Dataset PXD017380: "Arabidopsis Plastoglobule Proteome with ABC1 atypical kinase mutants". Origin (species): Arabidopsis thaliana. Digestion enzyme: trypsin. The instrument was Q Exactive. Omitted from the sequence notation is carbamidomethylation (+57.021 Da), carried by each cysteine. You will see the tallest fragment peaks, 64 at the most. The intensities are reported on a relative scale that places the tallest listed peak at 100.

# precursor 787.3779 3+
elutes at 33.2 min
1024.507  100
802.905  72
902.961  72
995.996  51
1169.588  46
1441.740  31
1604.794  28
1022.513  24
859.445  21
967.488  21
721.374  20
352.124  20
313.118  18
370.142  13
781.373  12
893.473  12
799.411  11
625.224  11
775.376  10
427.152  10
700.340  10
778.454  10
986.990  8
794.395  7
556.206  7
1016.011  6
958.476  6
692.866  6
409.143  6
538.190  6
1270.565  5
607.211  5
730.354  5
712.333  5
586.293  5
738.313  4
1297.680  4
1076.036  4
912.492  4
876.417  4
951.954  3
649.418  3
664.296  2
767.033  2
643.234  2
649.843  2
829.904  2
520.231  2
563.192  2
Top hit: GN(-nh3)GTGGESIYGSKFEDENFKLK - fair
Observed mass: 2359.112 Da
Fragment annotation: 313.118 b4+, 352.124 b5-H2O+, 370.142 b5+, 409.143 b6-H2O+, 427.152 b6+, 538.190 b7-H2O+, 556.206 b7+, 625.224 b8-H2O+, 643.234 b8+, 692.866 y11++, 721.374 y12++, 738.313 b9-H2O+, 778.454 y6+, 781.373 precursor-H2O+++, 794.395 y13-NH3++, 802.905 y13++, 859.445 y14++, 893.473 y7+, 902.961 y15++, 958.476 y16-H2O++, 967.488 y16++, 986.990 y17-H2O++, 995.996 y17++, 1022.513 y8+, 1024.507 y18++, 1169.588 y9+, 1297.680 y10+, 1441.740 y12+, 1604.794 y13+